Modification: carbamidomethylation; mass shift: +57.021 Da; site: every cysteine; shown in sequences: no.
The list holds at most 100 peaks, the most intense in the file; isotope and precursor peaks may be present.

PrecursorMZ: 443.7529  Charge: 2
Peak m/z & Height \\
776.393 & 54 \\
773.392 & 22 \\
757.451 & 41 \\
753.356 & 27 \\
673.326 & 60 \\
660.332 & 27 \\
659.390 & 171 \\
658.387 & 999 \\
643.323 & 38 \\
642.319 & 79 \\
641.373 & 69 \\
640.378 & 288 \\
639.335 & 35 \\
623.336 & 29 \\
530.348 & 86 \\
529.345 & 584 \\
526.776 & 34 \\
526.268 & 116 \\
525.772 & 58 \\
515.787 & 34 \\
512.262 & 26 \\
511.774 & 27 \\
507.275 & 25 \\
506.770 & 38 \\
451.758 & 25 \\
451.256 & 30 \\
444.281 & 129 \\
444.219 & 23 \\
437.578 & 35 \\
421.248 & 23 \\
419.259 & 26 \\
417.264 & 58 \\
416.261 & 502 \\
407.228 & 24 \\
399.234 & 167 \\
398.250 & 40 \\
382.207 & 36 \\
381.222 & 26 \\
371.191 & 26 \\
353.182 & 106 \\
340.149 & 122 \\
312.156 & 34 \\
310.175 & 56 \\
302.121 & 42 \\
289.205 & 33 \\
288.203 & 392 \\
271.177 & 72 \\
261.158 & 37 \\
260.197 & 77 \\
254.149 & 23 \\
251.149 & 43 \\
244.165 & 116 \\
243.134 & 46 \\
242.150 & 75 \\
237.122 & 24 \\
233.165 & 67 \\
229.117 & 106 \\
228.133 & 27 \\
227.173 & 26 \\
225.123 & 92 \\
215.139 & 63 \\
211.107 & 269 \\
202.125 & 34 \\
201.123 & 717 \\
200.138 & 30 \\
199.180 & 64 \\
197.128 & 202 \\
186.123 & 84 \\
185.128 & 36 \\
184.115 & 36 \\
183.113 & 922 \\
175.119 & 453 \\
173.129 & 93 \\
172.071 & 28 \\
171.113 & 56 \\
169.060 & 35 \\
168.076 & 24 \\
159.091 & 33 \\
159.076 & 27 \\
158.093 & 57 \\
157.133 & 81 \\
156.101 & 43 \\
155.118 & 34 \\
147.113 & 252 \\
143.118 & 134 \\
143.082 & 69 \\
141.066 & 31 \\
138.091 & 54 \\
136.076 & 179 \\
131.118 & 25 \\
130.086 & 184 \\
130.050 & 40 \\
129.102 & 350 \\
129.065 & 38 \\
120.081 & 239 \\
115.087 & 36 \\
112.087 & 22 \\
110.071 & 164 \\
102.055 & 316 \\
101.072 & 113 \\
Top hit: EVELQLR
Estimated confidence: almost certain
Chemical formula: C38H67N11O13
Monoisotopic mass: 885.4920 Da
Error: -0.8 ppm
Intensity explained: 53%
From protein: Laminin subunit alpha-3 (Lama3, Q61789)
Location: 941-947
Precursor neutral mass: 885.491 Da
Order not shown by the fragments: none
Matched peaks: 101.07 immonium Q; 102.06 a1; 112.09 immonium R-NH3; 158.09 y1-NH3; 175.12 y1; 201.12 a2; 202.13 a2 M+1; 211.11 b2-H2O; 215.14 EL-CO internal; 225.12 EL-H2O internal; 229.12 b2; 242.15 LQ internal; 243.13 EL internal; 271.18 y2-NH3; 288.20 y2; 289.21 y2 M+1; 340.15 b3-H2O; 353.18 ELQ-H2O internal; 371.19 ELQ internal; 398.25 y3-H2O; 399.23 y3-NH3; 416.26 y3; 417.26 y3 M+1; 529.35 y4; 530.35 y4 M+1; 640.38 y5-H2O; 658.39 y5; 659.39 y5 M+1; 757.45 y6

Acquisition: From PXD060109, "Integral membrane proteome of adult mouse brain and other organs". Organism: Mus musculus. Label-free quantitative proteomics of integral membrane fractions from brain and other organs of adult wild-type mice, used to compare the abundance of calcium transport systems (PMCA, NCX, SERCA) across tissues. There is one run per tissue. Recorded for this sample: genotype: wild type; material: lung; extract: integral membrane fraction (carbonate-extracted); time: adult. Proteolysis: trypsin.